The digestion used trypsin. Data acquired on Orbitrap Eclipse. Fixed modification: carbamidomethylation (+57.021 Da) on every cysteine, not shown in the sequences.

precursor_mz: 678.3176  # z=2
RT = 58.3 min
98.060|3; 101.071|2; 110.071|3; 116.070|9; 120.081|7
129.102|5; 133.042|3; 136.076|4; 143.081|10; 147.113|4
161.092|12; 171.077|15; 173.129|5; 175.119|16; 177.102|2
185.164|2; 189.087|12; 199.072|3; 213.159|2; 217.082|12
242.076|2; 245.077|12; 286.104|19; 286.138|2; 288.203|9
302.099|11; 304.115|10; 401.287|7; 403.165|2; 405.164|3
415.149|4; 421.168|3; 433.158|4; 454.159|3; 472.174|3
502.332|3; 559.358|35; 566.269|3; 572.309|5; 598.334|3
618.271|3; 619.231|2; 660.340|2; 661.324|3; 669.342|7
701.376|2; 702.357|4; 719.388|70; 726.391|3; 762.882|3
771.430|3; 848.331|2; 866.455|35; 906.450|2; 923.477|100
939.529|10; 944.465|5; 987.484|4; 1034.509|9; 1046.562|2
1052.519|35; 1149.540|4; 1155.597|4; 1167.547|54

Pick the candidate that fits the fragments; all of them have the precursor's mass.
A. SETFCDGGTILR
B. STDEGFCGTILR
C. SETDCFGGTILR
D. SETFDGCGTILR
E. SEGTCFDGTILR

B, STDEGFCGTILR. b and y ions matched to peaks: 6 for A, 13 for B, 8 for C, 7 for D and 6 for E.

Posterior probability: 99%
Ion assignments: 175.119 is y(1) | 288.203 is y(2) | 401.287 is y(3) | 502.332 is y(4) | 559.358 is y(5) | 719.388 is y(6) | 866.455 is y(7) | 923.477 is y(8) | 1052.519 is y(9) | 1167.547 is y(10) | 189.087 is b(2) | 304.115 is b(3) | 433.158 is b(4) | 701.376 is y(6)-18 | 702.357 is y(6)-17 | 906.450 is y(8)-17 | 1034.509 is y(9)-18 | 1149.540 is y(10)-18 | 171.077 is b(2)-18 | 286.104 is b(3)-18 | 415.149 is b(4)-18 | 619.231 is b(6)-18 | 161.092 is a(2) | 405.164 is a(4) | 199.072 is internal TD-18 | 217.082 is internal TD | 245.077 is internal DE | 302.099 is internal DEG | 120.081 is Imm-F | 133.042 is Imm-C(cam)